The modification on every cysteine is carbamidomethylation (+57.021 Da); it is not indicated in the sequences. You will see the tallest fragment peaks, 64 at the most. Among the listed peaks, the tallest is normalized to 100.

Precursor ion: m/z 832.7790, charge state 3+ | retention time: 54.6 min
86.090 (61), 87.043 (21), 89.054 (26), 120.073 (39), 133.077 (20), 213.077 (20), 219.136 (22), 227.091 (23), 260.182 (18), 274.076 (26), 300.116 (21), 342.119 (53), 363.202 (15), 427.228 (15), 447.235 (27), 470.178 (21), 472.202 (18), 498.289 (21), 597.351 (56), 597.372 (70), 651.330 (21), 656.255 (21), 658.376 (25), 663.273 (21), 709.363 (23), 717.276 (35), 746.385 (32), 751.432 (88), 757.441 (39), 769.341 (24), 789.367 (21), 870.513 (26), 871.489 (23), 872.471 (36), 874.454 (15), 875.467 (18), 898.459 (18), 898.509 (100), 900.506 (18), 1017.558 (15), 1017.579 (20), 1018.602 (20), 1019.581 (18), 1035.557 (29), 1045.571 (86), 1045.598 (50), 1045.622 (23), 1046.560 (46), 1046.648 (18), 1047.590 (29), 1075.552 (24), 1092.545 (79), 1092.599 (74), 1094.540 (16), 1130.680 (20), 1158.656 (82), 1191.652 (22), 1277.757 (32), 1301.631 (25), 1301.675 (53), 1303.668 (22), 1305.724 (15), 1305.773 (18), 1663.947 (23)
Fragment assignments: y6 = 658.38, y7 +V = 757.44, y8 +D = 872.47, y9 +Y = 1035.56, y10 +G = 1092.55, y11 +V = 1191.65, b4 = 498.29, b5 +V = 597.37, b7 +PG = 751.43, b8 +F = 898.51, b9 +F = 1045.57, b10 +I = 1158.66, b11 +F = 1305.72, y9-18 = 1017.56, y10-17 = 1075.55, a8 = 870.51, a9 = 1017.58, internal PGFFIF = 709.36, b9 iso1 = 1046.56
Sequence: RELVVPGFFIFVGYDVNNAVLK
Match probability: 99%
Error: -17.0 ppm
Cleavages seen: 12 of 21
Source protein: Thioredoxin reductase (trxB, P56431)
Residues: 226-247
Protein's organism: Helicobacter pylori
Residues whose order the peaks leave open: R1-V4, P6-G7, N17-K22

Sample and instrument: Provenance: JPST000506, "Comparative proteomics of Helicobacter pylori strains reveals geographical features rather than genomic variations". Protein digestion was performed with trypsin.